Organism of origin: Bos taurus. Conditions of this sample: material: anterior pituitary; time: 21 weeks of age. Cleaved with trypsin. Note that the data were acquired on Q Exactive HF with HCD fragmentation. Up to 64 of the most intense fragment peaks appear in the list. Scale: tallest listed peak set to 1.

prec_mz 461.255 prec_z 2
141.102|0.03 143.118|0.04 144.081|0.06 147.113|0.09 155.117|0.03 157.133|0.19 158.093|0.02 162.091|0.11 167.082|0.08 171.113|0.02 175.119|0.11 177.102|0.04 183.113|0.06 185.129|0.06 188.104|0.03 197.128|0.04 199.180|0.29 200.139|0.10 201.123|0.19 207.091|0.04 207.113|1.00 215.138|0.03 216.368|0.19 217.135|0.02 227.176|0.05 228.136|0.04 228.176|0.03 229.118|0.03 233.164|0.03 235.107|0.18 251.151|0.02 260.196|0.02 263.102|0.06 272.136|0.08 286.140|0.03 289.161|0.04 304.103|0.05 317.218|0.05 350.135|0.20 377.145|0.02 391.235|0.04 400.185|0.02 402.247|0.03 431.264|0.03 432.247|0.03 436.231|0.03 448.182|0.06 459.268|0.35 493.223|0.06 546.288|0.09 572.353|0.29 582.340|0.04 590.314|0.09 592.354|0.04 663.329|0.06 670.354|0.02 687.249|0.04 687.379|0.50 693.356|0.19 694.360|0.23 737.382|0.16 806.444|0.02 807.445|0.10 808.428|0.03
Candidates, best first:
#1 ALFGTDGIK, 90%
Mods: none
Calculated mass: 920.4967 Da
Share of listed intensity explained: 11%
Bonds covered: 6 of 8
Protein: Nucleoside diphosphate kinase homolog 7 (NME7, Q5E9Y9)
Location: 194-202
Protein's organism: Bos taurus
Order not fixed by the main ion series: A1-L2, G4-T5
Assignments: 147.113 [y1], 157.133 [a2], 185.129 [b2], 260.196 [y2], 317.218 [y3], 432.247 [y4], 590.314 [y6], 737.382 [y7]
Likely interfering peptide: SFDLGINR [z=2] - 175.119 [y1], 235.107 [b2], 289.161 [y2], 350.135 [b3], 402.247 [y3], 459.268 [y4], 572.353 [y5], 687.379 [y6]